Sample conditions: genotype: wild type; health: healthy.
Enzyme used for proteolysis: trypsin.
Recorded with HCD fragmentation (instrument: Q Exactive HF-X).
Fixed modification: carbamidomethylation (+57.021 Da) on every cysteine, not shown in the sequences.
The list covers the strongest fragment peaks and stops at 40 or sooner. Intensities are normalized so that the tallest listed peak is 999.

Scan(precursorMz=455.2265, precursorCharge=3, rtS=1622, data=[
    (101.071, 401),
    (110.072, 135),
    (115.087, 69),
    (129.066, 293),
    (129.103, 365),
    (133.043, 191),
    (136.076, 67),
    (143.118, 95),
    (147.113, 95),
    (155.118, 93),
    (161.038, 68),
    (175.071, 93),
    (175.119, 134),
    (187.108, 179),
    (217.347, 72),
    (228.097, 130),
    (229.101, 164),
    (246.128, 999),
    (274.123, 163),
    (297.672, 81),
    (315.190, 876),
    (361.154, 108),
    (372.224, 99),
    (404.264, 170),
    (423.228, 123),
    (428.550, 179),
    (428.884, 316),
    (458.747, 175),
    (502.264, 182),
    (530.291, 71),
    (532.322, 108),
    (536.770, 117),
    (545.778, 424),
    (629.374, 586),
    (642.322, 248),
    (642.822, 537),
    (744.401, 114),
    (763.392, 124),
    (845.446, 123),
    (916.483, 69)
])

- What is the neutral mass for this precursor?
  Take the m/z, subtract 1.00728, multiply what remains by 3, and you get 1362.658 Da.

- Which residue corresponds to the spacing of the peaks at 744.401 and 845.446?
  gap=101.045; residue=threonine (T); residue mass=101.048

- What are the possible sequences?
  CLSSATDPQTKR
Estimated confidence: almost certain, 99%
Alternative assignments: none

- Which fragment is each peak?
  246.13 is a2; 315.19 is y5(2+); 629.37 is y5; 545.78 is y10(2+); 101.07 is imm(Q); 133.04 is a1; 502.26 is y9(2+); 458.75 is y8(2+); 404.26 is y3; 274.12 is b2; 175.12 is y1; 423.23 is y7(2+); 845.45 is y7; 536.77 is y10-18(2+); 744.40 is y6; 361.15 is b3; 532.32 is y4; 175.07 is int. SS; 916.48 is y8